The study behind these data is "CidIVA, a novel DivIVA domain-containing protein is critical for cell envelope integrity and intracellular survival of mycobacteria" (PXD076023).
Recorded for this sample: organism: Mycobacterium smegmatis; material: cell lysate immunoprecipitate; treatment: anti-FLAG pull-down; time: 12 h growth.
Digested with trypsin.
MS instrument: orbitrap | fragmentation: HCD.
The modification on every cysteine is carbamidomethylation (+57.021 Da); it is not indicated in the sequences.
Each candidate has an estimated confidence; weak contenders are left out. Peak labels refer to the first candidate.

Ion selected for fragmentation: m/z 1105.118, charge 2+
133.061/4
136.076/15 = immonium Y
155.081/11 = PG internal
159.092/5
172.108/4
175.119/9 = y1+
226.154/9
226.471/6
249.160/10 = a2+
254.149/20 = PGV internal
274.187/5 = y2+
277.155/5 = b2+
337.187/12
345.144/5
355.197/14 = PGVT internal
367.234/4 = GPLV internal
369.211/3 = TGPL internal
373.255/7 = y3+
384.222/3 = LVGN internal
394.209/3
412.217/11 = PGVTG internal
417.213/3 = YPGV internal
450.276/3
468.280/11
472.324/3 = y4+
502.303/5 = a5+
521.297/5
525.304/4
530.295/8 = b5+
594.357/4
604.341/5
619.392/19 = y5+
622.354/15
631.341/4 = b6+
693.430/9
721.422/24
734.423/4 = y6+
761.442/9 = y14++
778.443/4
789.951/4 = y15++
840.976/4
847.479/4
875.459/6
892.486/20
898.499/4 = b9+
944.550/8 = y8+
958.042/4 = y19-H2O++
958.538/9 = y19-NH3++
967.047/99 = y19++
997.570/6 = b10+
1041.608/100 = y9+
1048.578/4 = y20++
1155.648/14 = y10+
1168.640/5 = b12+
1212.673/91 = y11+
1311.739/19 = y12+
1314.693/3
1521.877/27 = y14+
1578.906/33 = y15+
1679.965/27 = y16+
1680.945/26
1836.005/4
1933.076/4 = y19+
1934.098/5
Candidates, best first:
1) LYPGVTGPLVGNPPIDFVVVR 99%
Modified residues: none
Calculated monoisotopic mass: 2208.2307 Da
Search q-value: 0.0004
Observed mass: 2208.221 Da
Order not fixed by the main ion series: P3-V5, P8-L9, P14-I15